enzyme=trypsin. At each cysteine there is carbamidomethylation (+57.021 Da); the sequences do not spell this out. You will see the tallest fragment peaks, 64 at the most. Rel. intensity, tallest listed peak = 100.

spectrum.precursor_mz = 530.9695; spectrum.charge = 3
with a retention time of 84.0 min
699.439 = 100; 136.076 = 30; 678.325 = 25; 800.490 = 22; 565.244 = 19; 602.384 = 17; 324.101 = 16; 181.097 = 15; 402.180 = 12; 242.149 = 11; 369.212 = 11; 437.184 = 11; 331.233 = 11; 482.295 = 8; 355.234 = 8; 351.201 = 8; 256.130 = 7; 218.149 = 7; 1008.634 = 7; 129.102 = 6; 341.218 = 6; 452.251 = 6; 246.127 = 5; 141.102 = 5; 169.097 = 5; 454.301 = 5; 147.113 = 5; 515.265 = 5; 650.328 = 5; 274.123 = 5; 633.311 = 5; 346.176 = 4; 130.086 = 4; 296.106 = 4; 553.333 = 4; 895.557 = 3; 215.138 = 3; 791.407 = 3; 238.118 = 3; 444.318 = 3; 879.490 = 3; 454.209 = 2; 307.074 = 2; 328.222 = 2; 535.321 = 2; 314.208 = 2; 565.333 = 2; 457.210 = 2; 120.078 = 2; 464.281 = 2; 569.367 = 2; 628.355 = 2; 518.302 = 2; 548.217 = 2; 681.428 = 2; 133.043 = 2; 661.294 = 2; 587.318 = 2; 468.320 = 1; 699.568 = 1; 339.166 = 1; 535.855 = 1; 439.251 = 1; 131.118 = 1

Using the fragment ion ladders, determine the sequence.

With m/z 530.9695 and charge 3+, the precursor has a neutral mass of 1589.887 Da.

y series, read from the C-terminus, beginning at water plus a proton (19.018):
y1 147.113: +128.095 = K
y2 218.149: +71.036 = A
y3 331.233: +113.084 = L/I
y4 444.318: +113.085 = L/I
y6 602.384: +158.066 = perhaps A + S, or G + T (order unknown)
y7 699.439: +97.055 = P
y8 800.490: +101.051 = T
Gap from the last y ion to MH+: 790.40 = residues left unassigned

b-ion series, N-terminus onward, starting at 1.007 (a proton):
b2 324.101: +323.094 = perhaps C(+57.02) + Y (order unknown)
b3 437.184: +113.083 = L/I
b4 565.244: +128.060 = Q
b5 678.325: +113.081 = L/I
b6 791.407: +113.082 = L/I

From these steps alone: [gap 323.094]LQLLTP[gap 158.066]LLAK. Read L as L or I.

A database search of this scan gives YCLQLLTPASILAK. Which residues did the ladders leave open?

- YC(+57.02): calculated 323.094, observed 323.094
- AS: calculated 158.069, observed 158.066
Its calculated mass is 1589.885 Da, and the precursor gives 1589.887.

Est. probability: 99%
Fragment assignments: 129.10 y(1)-H2O+ | 130.09 y(1)-NH3+ | 133.04 immonium C(cam) | 136.08 immonium Y | 141.10 int PA-CO | 147.11 y(1)+ | 169.10 int PA | 215.14 int LT | 218.15 y(2)+ | 238.12 int PAS-H2O | 242.15 int LQ | 246.13 int CL-CO | 256.13 int PAS | 274.12 int CL | 296.11 a(2)+ | 314.21 y(3)-NH3+ | 324.10 b(2)+ | 328.22 int LLT | 331.23 y(3)+ | 341.22 y(7)-H2O++ | 355.23 int LQL | 369.21 int PASI | 402.18 int CLQ | 437.18 b(3)+ | 444.32 y(4)+ | 468.32 int LQLL | 482.30 int PASIL | 515.27 int CLQL | 548.22 b(4)-NH3+ | 553.33 int PASILA | 565.24 b(4)+ | 602.38 y(6)+ | 650.33 a(5)+ | 661.29 b(5)-NH3+ | 678.33 b(5)+ | 681.43 y(7)-H2O+ | 699.44 y(7)+ | 791.41 b(6)+ | 800.49 y(8)+ | 895.56 y(9)-H2O+ | 1008.63 y(10)-H2O+